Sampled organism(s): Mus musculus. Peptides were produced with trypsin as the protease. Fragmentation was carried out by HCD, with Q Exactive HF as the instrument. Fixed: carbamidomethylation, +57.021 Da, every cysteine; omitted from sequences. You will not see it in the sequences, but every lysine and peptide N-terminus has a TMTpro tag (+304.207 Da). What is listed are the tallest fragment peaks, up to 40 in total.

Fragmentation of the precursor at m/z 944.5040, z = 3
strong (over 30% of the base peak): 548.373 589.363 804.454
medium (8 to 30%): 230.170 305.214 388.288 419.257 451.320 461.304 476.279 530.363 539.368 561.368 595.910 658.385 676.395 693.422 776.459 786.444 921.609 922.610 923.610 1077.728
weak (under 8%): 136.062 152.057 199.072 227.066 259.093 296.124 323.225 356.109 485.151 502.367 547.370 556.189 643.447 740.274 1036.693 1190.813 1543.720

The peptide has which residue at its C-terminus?
The residue is lysine (K).

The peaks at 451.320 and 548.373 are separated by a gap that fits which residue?
Gap: 97.053 | Match: proline (P) | Residue mass: 97.053

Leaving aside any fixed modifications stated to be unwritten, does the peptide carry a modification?
Yes, modified as follows: phosphorylation on S7.

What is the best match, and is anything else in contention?
NGLSQPS[Phospho]EEEADIPKPK
Assignment confidence: 99%

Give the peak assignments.
EE internal (259.093), tag ion (305.214), b1+ (419.257), y1+ (451.320), b2+ (476.279), y2-H2O+ (530.363), y4++ (539.368), y2+ (548.373), a3+ (561.368), b3+ (589.363), y5++ (595.910), IPK internal (643.447), b4-H2O+ (658.385), b4+ (676.395), a5+ (776.459), b5-H2O+ (786.444), b5+ (804.454), y4+ (1077.728), y5+ (1190.813), b12-H3PO4+ (1543.720)

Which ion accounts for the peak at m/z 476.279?
Peak at m/z 476.279, assigned b2+: the first 2 residues (NG), charge 1+.

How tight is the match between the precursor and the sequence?
Error in ppm: -1.2 (calculated m/z 944.5051).

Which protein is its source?
Nucleolar RNA helicase 2 (Ddx21, Q9JIK5), residues 149 to 165.